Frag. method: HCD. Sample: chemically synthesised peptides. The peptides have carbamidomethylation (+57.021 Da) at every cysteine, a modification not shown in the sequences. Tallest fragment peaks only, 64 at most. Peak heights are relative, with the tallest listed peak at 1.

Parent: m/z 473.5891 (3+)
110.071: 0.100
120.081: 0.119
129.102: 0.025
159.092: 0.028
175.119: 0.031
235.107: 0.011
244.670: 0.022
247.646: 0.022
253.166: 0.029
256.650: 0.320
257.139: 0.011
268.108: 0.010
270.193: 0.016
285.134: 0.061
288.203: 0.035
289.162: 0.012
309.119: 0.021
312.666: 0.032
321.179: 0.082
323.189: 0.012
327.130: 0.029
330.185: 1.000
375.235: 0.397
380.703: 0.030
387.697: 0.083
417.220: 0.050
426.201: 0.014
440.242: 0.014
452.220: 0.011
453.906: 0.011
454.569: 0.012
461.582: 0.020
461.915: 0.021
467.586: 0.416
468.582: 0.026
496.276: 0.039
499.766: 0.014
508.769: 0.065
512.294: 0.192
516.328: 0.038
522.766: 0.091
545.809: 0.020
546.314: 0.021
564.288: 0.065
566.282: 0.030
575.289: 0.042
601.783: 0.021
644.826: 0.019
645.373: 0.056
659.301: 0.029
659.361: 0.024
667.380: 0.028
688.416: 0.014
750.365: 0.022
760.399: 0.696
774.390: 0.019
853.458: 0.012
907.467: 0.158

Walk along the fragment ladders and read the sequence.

Given a precursor m/z of 473.5891 and a charge of 3+, the neutral mass equals 1417.745 Da.

y ions read from the C-terminal end; the starting point is water plus a proton (19.018):
y1 175.119: +156.101 = R
y2 288.203: +113.084 = L/I
y3 375.235: +87.032 = S
y4 512.294: +137.059 = H
y5 659.361: +147.067 = F
y6 774.390: +115.029 = D
Subtract the last y ion from the whole peptide (MH+): 644.36 = residues left unassigned

The b-ion series, read from the N-terminus, with a start of 1.007 (one proton):
b2 270.193: +269.186 = possibly L/I + R
b4 516.328: +246.135 = possibly F + V
b5 645.373: +129.045 = E
b6 760.399: +115.026 = D
b7 907.467: +147.068 = F

Together the steps give [269.186 Da][246.135 Da]EDFHSLR, with each open stretch written as its mass. Leu and Ile weigh the same, so both are written L.

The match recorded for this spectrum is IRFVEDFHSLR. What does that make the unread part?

269.186 = IR (calculated 269.185)
246.135 = FV (calculated 246.137)
Calculated mass 1417.747 Da; observed 1417.745 Da.

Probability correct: 99%
Explained peaks:
175.119 y1
288.203 y2
375.235 y3
512.294 y4
256.650 y4(2+)
659.361 y5
330.185 y5(2+)
774.390 y6
387.697 y6(2+)
452.220 y7(2+)
575.289 y9(2+)
270.193 b2
516.328 b4
645.373 b5
323.189 b5(2+)
760.399 b6
380.703 b6(2+)
907.467 b7
522.766 b8(2+)
566.282 b9(2+)
247.646 y4-H2O(2+)
321.179 y5-H2O(2+)
644.826 y10-NH3(2+)
253.166 b2-NH3
467.586 precursor-H2O(3+)
257.139 int FH-CO
285.134 int FH
110.071 immonium H
120.081 immonium F